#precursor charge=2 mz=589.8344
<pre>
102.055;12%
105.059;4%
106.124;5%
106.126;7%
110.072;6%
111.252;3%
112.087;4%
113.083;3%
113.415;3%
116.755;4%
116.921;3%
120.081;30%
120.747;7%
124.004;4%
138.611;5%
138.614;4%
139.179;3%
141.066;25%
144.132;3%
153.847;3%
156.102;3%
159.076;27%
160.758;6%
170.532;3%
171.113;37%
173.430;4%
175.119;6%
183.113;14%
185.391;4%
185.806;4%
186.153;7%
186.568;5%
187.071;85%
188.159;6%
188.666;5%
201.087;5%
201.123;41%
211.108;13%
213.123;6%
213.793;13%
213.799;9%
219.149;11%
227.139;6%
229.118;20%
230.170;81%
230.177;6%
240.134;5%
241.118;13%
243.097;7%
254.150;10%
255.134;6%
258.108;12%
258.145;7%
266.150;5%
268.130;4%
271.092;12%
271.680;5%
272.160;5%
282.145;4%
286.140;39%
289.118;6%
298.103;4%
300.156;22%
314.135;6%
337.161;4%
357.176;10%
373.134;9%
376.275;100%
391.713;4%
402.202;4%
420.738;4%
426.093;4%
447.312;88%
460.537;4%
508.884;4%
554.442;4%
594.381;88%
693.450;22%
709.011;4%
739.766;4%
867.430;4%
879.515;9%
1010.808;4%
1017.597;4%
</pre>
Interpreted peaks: 376.28 (y1), 447.31 (y2), 594.38 (y3), 187.07 (b2), 230.17 (intact tag), 201.12 (DI-CO internal), 286.14 (DIG internal), 171.11 (IG internal), 120.08 (imm(F)), 159.08 (a2), 693.45 (y4), 300.16 (b3), 229.12 (DI internal), 102.06 (imm(E)), 357.18 (b4), 879.52 (y6), 272.16 (a3), 282.15 (b3-H2O)
Sequences that fit:
#1 ADIGEVFAK[TMT6plex] (confidence 99%)
Modifications: a TMT 6/10/11-plex tag on K9; Chemical formula: C51[13C]4H88N11[15N]O16; Theoretical neutral mass: 1177.6546 Da; Precursor error: -0.3 ppm; Measured neutral mass: 1177.654 Da; Residues the ladder does not order: A1-D2

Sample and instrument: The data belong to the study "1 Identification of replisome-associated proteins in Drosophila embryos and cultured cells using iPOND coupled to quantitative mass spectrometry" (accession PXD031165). The sample was obtained from Drosophila melanogaster. Conditions of this sample: material: whole embryos; time: 3-5 h after egg laying (post-MZT); extract: iPOND streptavidin pull-down of EdU-labelled nascent chromatin; multiplexed conditions: EdU pulse and thymidine chase replicates. Peptides were generated by digestion with trypsin. The experiment used HCD for fragmentation.